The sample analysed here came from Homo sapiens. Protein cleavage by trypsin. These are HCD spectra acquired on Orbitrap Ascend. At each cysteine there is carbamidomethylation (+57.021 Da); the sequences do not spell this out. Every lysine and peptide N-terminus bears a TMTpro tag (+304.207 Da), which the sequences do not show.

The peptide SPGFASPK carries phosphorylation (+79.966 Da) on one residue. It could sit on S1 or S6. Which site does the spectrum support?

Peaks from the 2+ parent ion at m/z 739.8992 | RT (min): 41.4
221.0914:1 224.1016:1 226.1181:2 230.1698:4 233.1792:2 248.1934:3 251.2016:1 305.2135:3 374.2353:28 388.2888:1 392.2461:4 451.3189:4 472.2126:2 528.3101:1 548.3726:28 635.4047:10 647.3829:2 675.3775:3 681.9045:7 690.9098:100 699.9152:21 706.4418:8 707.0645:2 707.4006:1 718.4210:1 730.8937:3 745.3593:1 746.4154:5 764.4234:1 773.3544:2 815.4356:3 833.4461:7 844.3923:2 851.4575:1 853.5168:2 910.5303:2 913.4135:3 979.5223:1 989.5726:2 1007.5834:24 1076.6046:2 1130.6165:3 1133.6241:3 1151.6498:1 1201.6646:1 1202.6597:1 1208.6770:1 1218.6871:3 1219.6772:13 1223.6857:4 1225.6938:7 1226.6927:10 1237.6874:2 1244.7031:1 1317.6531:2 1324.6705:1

S(ph)PGFASPK, modified at S1. The fragment evidence, y3 at 635.4047, y4 at 706.4418 and y7 at 1007.5834, agrees with S1 but not with S6.

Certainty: 0.99
Peaks accounted for: 451.3189 y1 +K, 548.3726 y2 +P, 635.4047 y3 +S, 706.4418 y4 +A, 853.5168 y5 +F, 910.5303 y6 +G, 1007.5834 y7 +P, 472.2126 b1 +S(ph), 773.3544 b4 +PGF, 844.3923 b5 +A, 989.5726 y7-H2O, 528.3101 b3-H3PO4, 675.3775 b4-H3PO4, 746.4154 b5-H3PO4, 833.4461 b6-H3PO4, 913.4135 b6-H2O, 745.3593 a4, 690.9098 precursor-H3PO4^2, 730.8937 precursor-H2O^2, 305.2135 cleaved tag